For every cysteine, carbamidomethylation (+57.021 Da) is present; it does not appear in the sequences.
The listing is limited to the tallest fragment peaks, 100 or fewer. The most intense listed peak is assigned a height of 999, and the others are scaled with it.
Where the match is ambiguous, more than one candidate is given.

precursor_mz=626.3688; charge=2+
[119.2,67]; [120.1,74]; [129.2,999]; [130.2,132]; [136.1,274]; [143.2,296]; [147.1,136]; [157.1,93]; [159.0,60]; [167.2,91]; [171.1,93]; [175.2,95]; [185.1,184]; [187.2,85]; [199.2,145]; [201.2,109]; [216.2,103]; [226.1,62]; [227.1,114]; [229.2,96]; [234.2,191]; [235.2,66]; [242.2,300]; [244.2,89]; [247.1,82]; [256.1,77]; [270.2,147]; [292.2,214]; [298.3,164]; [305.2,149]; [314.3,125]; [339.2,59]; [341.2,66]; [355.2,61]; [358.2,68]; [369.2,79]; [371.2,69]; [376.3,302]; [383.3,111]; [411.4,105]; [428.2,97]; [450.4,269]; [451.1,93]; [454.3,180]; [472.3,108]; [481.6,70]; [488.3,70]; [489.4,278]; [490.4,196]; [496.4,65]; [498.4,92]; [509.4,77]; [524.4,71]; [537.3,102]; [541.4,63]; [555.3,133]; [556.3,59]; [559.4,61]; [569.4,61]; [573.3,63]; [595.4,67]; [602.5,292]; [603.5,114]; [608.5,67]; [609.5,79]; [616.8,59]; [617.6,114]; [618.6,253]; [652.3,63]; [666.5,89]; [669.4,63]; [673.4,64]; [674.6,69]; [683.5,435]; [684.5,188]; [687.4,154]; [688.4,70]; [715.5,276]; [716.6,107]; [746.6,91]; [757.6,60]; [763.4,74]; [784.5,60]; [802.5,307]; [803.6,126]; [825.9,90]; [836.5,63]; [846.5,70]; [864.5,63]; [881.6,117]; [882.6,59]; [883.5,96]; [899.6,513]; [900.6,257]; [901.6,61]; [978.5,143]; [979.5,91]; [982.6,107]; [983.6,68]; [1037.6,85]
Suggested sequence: IGVLATENLPPK
Probability correct: 90%
Not ruled out: nothing close
Modified residues: none | Molecular formula: C57H98N14O17 | Theoretical neutral mass: 1250.7234 Da | Matched intensity: 25% | Cleavages seen: 7 of 11 | From protein: Uncharacterized protein (A0A913X7I8) | Neutral mass: 1250.723 Da
Fragment matches: {"129.2": "y1-18", "143.2": "a2", "147.1": "y1", "171.1": "b2", "226.1": "y2-18", "227.1": "y2-17", "242.2": "a3", "244.2": "y2", "270.2": "b3", "341.2": "y3", "355.2": "a4", "383.3": "b4", "454.3": "y4 or b5", "537.3": "b6-18", "541.4": "y10^2", "555.3": "b6", "556.3": "b6 13C", "617.6": "prec-18^2", "982.6": "y9", "983.6": "y9 13C"}

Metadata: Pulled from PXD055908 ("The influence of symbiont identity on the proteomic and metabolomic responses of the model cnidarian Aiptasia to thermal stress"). Species of origin: Exaiptasia diaphana. Recorded for this sample: material: host tissue fraction (symbionts removed). The protease here was trypsin. Precursors were fragmented using HCD; instrument: Orbitrap Fusion Lumos. Expect fragment mass errors of up to 0.5 m/z.